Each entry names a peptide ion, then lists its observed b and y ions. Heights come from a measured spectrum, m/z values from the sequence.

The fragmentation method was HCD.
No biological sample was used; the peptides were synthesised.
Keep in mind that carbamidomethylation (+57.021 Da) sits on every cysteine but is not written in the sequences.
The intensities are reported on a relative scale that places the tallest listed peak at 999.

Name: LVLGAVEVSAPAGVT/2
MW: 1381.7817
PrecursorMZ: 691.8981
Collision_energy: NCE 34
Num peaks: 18
120.066 485 y1
213.160 999 b2
219.134 218 y2
276.155 64 y3
326.244 111 b3
347.193 32 y4
383.265 119 b4
444.245 915 y5
454.302 498 b5
515.282 122 y6
553.371 411 b6
602.314 114 y7
682.413 644 b7
781.482 350 b8
868.514 135 b9
939.551 219 b10
1000.531 46 y11
1164.662 53 b13

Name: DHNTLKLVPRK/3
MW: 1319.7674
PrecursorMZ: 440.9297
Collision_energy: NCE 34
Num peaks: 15
147.113 822 y1
200.637 44 y3++
253.093 526 b2
367.136 178 b3
370.761 111 y6++
400.267 999 y3
411.727 134 b7++
461.261 82 b8++
468.184 484 b4
499.335 563 y4
534.848 178 y9++
581.268 211 b5
612.419 876 y5
740.514 193 y6
853.598 59 y7

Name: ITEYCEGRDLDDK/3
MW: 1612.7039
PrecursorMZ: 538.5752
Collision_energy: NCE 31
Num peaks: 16
147.113 150 y1
189.087 26 y3++
215.139 161 b2
262.140 365 y2
377.167 40 y3
409.704 27 y7++
474.225 35 y8++
490.251 64 y4
554.240 100 y9++
635.772 316 y10++
700.293 684 y11++
750.817 999 y12++
818.400 59 y7
947.443 60 y8
1107.474 47 y9
1270.537 32 y10

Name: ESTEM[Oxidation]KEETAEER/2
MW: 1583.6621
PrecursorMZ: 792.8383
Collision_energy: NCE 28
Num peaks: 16
175.119 535 y1
304.162 977 y2
447.172 193 b4
504.241 171 y4
569.756 446 y9++
605.289 559 y5
634.277 267 y10++
684.801 839 y11++
728.317 917 y12++
734.332 683 y6
851.345 181 b7
863.374 999 y7
980.388 277 b8
991.469 634 y8
1138.505 431 y9
1281.515 242 b11

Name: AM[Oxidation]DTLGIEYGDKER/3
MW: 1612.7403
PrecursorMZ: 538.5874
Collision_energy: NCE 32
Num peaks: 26
175.119 173 y1
216.632 38 y3++
219.080 297 b2
274.145 26 y4++
302.656 105 y5++
304.162 82 y2
334.107 137 b3
384.188 520 y6++
432.257 350 y3
435.154 86 b4
448.709 266 y7++
505.251 179 y8++
533.762 999 y9++
547.283 134 y4
590.304 640 y10++
604.305 803 y5
640.828 386 y11++
698.341 871 y12++
718.344 29 b7
767.368 935 y6
771.859 59 y13++
847.387 13 b8
896.411 962 y7
1009.495 157 y8
1066.516 587 y9
1179.600 82 y10

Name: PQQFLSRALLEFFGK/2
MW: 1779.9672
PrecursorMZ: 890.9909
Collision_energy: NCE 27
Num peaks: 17
204.134 808 y2
226.119 220 b2
351.203 999 y3
354.177 162 b3
498.271 995 y4
627.314 507 y5
642.359 666 b11++
715.893 839 b12++
740.398 247 y6
778.435 449 y13++
789.427 140 b13++
817.938 161 b14++
1041.584 242 b9
1154.668 216 b10
1167.652 163 y10
1283.711 823 b11
1430.779 394 b12

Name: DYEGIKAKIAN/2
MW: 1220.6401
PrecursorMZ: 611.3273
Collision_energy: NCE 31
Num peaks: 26
133.061 507 y1
204.098 656 y2
279.098 999 b2
317.182 89 y3
322.708 37 y6++
379.250 19 y7++
407.761 377 y8++
408.140 303 b3
445.277 133 y4
453.240 21 b8++
465.162 540 b4
472.282 584 y9++
509.782 156 b9++
516.314 285 y5
545.301 413 b10++
553.814 451 y10++
578.246 126 b5
644.409 509 y6
706.341 13 b6
757.493 80 y7
777.378 118 b7
814.515 338 y8
905.473 174 b8
943.557 182 y9
1018.557 167 b9
1089.594 82 b10

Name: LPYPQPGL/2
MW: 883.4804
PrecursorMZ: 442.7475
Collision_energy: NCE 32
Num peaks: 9
132.102 608 y1
189.123 77 y2
211.144 274 b2
286.176 999 y3
374.207 326 b3
471.260 140 b4
599.319 844 b5
753.393 104 b7
771.404 34 y7

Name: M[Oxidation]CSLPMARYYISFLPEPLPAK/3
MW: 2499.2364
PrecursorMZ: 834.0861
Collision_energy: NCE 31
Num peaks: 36
147.113 151 y1
218.150 80 y2
308.073 460 b2
315.203 999 y3
376.221 97 y7++
395.105 219 b3
428.287 25 y4
432.763 17 y8++
482.214 37 b8++
508.189 59 b4
525.340 482 y5
563.746 57 b9++
645.277 54 b10++
654.382 33 y6
701.819 30 b11++
745.335 17 b12++
751.435 585 y7
818.870 16 b13++
864.519 95 y8
882.988 19 y15++
948.508 27 y16++
963.421 13 b8
997.034 402 y17++
1011.587 52 y9
1053.576 67 y18++
1097.092 145 y19++
1098.619 140 y10
1126.484 19 b9
1177.108 32 y20++
1211.703 40 y11
1289.548 33 b10
1402.632 14 b11
1489.664 21 b12
1537.830 12 y13
1636.732 23 b13
1749.816 16 b14

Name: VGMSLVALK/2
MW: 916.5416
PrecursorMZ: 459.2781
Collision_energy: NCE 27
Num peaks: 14
147.113 46 y1
157.097 214 b2
260.197 41 y2
288.138 21 b3
331.234 95 y3
375.170 11 b4
381.233 71 y7++
430.302 77 y4
488.254 20 b5
543.386 101 y5
630.419 440 y6
658.359 6 b7
761.459 355 y7
818.480 999 y8

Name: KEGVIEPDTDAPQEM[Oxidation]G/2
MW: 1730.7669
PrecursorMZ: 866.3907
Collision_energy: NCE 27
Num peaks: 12
223.075 318 y2
352.117 166 y3
527.319 338 b5
577.229 820 y5
656.361 938 b6
755.357 207 b14++
868.441 221 b8
1076.420 829 y10
1084.516 294 b10
1155.553 999 b11
1380.664 252 b13
1509.707 244 b14

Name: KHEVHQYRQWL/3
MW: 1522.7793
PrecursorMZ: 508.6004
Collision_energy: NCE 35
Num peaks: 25
132.102 200 y1
266.161 85 b2
316.169 312 b5++
318.181 69 y2
380.198 87 b6++
383.206 31 y5++
395.204 54 b3
446.240 8 y3
447.235 25 y6++
461.730 12 b7++
494.272 33 b4
515.765 299 y7++
565.299 86 y8++
602.341 174 y4
603.810 128 b9++
629.820 148 y9++
631.331 127 b5
696.850 42 b10++
698.349 999 y10++
759.390 12 b6
765.404 515 y5
893.463 519 y6
1030.522 222 y7
1129.590 215 y8
1258.633 69 y9

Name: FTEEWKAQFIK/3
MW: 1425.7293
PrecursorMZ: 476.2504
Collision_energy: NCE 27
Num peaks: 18
147.113 136 y1
249.123 117 b2
260.197 45 y2
367.732 35 y6++
407.265 31 y3
411.195 11 b6++
460.771 161 y7++
507.209 12 b4
510.743 9 b8++
525.293 91 y8++
535.324 45 y4
589.814 598 y9++
606.361 160 y5
640.338 999 y10++
734.456 88 y6
920.535 93 y7
1020.479 17 b8
1049.578 45 y8

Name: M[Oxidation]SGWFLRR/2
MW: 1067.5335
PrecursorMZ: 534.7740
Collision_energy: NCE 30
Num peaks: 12
175.119 999 y1
235.075 318 b2
292.096 142 b3
331.220 34 y2
389.230 46 y5++
417.740 370 y6++
444.304 49 y3
461.256 372 y7++
591.373 180 y4
834.473 102 y6
894.429 278 b7
921.505 46 y7